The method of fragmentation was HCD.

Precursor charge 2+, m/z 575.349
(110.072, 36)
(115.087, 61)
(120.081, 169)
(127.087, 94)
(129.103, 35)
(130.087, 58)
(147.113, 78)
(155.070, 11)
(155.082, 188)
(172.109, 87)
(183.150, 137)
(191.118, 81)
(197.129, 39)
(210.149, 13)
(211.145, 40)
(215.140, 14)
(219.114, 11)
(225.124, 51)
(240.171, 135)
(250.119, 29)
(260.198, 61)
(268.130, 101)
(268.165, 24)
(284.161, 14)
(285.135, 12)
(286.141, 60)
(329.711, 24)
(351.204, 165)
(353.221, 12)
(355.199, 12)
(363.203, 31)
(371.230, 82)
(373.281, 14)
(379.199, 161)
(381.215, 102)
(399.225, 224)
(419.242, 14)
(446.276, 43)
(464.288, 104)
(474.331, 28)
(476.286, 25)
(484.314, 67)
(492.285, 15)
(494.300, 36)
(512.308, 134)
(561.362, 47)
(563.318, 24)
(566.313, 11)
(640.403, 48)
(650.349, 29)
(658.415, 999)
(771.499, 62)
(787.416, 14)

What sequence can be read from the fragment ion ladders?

For precursor m/z 575.349 and charge 2+: neutral mass 1148.683 Da.

We read the y series from the C-terminus, starting from water plus a proton (19.018):
y1 147.113: +128.095 = K
y2 260.198: +113.085 = L/I
y3 373.281: +113.083 = L/I
y4 474.331: +101.050 = T
y5 561.362: +87.031 = S
y6 658.415: +97.053 = P
y7 771.499: +113.084 = L/I
Mass difference, last y ion to MH+: 378.19 = a gap of unknown composition

Beginning at a proton (1.007), read the b ions from the N-terminus:
b ion 225.124: +224.117 = a gap of unknown composition
b ion 379.199: +154.075 = a gap consistent with G + P
b ion 492.285: +113.086 = L/I

These singly charged ions give only part of the sequence: (224.117 Da)(154.075 Da)LPSTLLK. L is written for L/I.

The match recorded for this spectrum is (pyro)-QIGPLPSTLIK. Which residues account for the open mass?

(pyro)-QI weighs 224.116, for the gap of 224.117.
GP weighs 154.074, for the gap of 154.075.
The whole peptide comes to 1148.681 Da, against 1148.683 measured.

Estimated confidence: 0.99
Peak assignments:
127.087 internal GP-28
129.103 y1-18
130.087 y1-17
147.113 y1
155.082 internal GP
183.150 internal PL-28
197.129 a2
211.145 internal PL
215.140 internal TL
225.124 b2
260.198 y2
268.130 internal PST-18
268.165 internal IGP
286.141 internal PST
329.711 y6(2+)
351.204 a4
373.281 y3
379.199 b4
399.225 internal LPST
464.288 a5
474.331 y4
492.285 b5
512.308 internal PSTLI
561.362 y5
640.403 y6-18
658.415 y6
771.499 y7